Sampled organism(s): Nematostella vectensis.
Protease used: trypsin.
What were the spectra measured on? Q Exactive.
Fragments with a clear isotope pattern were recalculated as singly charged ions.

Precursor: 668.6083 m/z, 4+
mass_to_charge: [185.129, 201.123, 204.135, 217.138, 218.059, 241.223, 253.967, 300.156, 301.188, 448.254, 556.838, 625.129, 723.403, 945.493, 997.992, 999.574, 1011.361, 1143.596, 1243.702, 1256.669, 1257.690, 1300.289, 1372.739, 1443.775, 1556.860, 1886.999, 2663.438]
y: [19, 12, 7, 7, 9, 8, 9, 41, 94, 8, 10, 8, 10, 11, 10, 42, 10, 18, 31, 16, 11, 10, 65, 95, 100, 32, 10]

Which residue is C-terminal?
Lysine, symbol K.

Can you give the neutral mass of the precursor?
It comes to 2670.404 Da, via (m/z − 1.00728) × 4.

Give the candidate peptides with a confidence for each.
AIDIWSVGC[+57.0215]ILAEMLANRPLFPGK - firm

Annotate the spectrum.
[(185.129, "b2"), (204.135, "y2"), (218.059, "int. GC[+57.0215]"), (300.156, "b3"), (301.188, "y3"), (448.254, "y4"), (556.838, "y10(2+)"), (999.574, "y9"), (1243.702, "y11"), (1372.739, "y12"), (1443.775, "y13"), (1556.860, "y14"), (1886.999, "y17")]